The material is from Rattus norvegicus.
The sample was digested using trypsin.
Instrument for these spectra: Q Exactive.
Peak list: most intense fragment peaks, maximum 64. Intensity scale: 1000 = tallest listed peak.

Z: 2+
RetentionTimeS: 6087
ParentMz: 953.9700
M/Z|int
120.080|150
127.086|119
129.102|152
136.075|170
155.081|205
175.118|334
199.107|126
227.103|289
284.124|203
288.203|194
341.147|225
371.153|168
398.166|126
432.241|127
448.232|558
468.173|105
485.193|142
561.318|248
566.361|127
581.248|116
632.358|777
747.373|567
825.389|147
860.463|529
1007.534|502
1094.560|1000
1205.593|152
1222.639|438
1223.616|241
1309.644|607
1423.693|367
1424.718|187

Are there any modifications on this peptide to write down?
Yes, it is modified: carbamidomethylation on C15.

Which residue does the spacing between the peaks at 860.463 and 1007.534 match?
It works out to 147.071, which fits phenylalanine (F) (residue mass 147.068).

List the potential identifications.
LSGPENSQSFLDALC[Carbamidomethyl]IR (0.99)

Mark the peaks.
120.08 = Imm-F | 127.09 = GP-28 internal | 155.08 = GP internal | 175.12 = y1 | 199.11 = PE-28 internal | 227.10 = PE internal | 284.12 = GPE internal | 288.20 = y2 | 371.15 = SGPE internal | 398.17 = GPEN internal | 448.23 = y3 | 561.32 = y4 | 581.25 = b6-17 | 632.36 = y5 | 747.37 = y6 | 825.39 = y14^2+ | 860.46 = y7 | 1007.53 = y8 | 1094.56 = y9 | 1205.59 = y10-17 | 1222.64 = y10 | 1309.64 = y11 | 1423.69 = y12

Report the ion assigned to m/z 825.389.
That peak, m/z 825.389, is y14^2+: the last 14 residues (PENSQSFLDALCIR), charge 2+.

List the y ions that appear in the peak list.
y1, y2, y3, y4, y5, y6, y7, y8, y9, y10, y11, y12 and y14.